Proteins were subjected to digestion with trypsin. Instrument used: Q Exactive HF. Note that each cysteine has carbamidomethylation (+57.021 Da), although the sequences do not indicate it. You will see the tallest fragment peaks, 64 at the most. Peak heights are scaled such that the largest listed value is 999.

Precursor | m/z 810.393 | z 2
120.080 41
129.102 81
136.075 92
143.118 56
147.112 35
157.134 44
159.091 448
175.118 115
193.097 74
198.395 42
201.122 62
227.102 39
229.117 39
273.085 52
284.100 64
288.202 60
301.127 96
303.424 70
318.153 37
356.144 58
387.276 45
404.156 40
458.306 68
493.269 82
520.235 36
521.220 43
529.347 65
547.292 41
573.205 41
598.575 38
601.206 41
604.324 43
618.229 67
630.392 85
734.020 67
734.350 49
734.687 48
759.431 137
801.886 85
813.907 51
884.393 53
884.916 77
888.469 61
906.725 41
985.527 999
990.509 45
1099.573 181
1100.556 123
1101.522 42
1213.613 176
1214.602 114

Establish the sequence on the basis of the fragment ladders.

The precursor has m/z 810.393 and charge 2+, which gives a neutral mass of 1618.771 Da.

Stepping through the y ions from the C-terminus, beginning from water plus a proton (19.018):
y1 175.118: +156.100 = R
y2 288.202: +113.084 = L/I
y3 387.276: +99.074 = V
y4 458.306: +71.030 = A
y5 529.347: +71.041 = A
y6 630.392: +101.045 = T
y7 759.431: +129.039 = E
y8 888.469: +129.038 = E
y9 985.527: +97.058 = P
y10 1099.573: +114.046 = N
y11 1213.613: +114.040 = N
Step from the last y ion to MH+: 406.17 = a stretch of undetermined residues

Reading, N- to C-terminus: [406.17]NNPEETAAVLR (unresolved stretches are given as masses). Mass does not tell L from I, so L stands for either.

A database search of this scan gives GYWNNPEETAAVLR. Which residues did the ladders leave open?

- GYW: calculated 406.164, observed 406.17
Its calculated mass is 1618.774 Da, and the precursor gives 1618.771.

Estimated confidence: 0.99
Peaks accounted for: 136.075: Imm-Y, 159.091: Imm-W, 175.118: y1, 193.097: a2, 227.102: int PE, 288.202: y2, 301.127: int WN, 356.144: int PEE, 387.276: y3, 458.306: y4, 493.269: y9(2+), 521.220: b4, 529.347: y5, 618.229: b5-NH3, 630.392: y6, 759.431: y7, 801.886: prec-NH3(2+), 888.469: y8, 985.527: y9, 1099.573: y10, 1213.613: y11